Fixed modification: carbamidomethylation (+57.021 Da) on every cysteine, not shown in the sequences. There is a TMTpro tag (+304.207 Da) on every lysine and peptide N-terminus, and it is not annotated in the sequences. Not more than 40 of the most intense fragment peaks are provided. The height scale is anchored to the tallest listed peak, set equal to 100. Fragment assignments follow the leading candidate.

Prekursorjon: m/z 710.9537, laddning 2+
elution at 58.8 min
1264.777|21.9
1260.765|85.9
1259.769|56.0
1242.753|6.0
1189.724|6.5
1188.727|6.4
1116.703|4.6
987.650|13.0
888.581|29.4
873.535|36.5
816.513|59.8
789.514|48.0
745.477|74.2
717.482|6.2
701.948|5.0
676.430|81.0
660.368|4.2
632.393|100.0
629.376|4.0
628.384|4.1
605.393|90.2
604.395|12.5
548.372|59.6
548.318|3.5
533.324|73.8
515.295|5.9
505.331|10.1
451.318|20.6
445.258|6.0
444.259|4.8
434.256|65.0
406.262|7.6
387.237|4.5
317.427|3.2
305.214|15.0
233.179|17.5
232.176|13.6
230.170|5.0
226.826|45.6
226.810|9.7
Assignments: 451.318 y1+ +K | 548.372 y2+ +P | 605.393 y3+ +G | 676.430 y4+ +A | 789.514 y5+ +I | 888.581 y6+ +V | 987.650 y7+ +V | 434.256 b1+ +E | 533.324 b2+ +V | 632.393 b3+ +V | 745.477 b4+ +I | 816.513 b5+ +A | 873.535 b6+ +G | 406.262 a1+ | 505.331 a2+ | 604.395 a3+ | 717.482 a4+ | 701.948 precursor-H2O++ | 305.214 tag ion
Proposed sequence: EVVIAGPK
Certainty: 99%
Monoisotopic mass: 1419.8946 Da
Matched intensity: 72%
Cleavages seen: 7 of 7
Residues whose order the peaks leave open: none

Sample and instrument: Peptides were produced with trypsin as the protease. Acquisition was done on Orbitrap Fusion Lumos.